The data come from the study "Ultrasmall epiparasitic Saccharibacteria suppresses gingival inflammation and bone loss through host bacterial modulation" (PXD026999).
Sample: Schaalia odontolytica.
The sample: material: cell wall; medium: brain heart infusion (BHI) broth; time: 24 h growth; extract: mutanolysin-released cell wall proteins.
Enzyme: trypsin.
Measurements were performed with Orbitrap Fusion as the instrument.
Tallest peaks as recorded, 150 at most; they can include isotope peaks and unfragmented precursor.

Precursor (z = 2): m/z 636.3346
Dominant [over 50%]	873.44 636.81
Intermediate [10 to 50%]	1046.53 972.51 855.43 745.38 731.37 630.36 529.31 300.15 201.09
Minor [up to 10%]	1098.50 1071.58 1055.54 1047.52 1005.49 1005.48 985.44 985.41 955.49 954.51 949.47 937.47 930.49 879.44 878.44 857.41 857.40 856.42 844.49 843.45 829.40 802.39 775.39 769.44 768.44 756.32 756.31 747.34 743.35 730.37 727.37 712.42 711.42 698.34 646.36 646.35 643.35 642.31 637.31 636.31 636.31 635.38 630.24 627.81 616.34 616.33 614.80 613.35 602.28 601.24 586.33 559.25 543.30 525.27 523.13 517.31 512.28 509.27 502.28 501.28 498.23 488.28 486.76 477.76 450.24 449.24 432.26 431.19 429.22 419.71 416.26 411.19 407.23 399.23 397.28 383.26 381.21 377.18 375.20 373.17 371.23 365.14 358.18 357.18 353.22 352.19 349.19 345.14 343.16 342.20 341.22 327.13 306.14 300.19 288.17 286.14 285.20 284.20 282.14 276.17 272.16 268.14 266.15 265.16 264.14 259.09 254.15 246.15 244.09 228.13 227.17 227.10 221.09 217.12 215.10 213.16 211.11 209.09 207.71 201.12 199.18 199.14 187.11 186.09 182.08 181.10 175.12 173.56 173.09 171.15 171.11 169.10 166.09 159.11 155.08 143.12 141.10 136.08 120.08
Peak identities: 175.12 y1 +R, 276.17 y2 +T, 432.26 y4 +GV, 529.31 y5 +P, 630.36 y6 +T, 745.38 y7 +D, 873.44 y8 +Q, 972.51 y9 +V, 486.76 y9++, 1071.58 y10 +V, 201.09 b2 +EA, 300.15 b3 +V, 399.23 b4 +V, 642.31 b6 +QD, 743.35 b7 +T, 512.28 y5-NH3, 727.37 y7-H2O, 855.43 y8-H2O, 856.42 y8-NH3, 955.49 y9-NH3, 477.76 y9-H2O++, 282.14 b3-H2O, 381.21 b4-H2O, 509.27 b5-H2O, 173.09 a2, 272.16 a3, 371.23 a4, 143.12 internal AV-CO, 155.08 internal PG, 171.11 internal AV, 171.15 internal VV-CO, 199.14 internal VV, 228.13 internal VQ, 244.09 internal QD, 254.15 internal PGV, 327.13 internal QDT-H2O, 343.16 internal VQD, 345.14 internal QDT
Candidate: EAVVQDTPGVTR (prob. 99%)
Molecular formula: C53H90N16O20
Explained intensity: 53%
Source protein: GTPase Der (der, A0A2I1I2U2)
Protein's organism: Schaalia odontolytica
Neutral mass: 1270.655 Da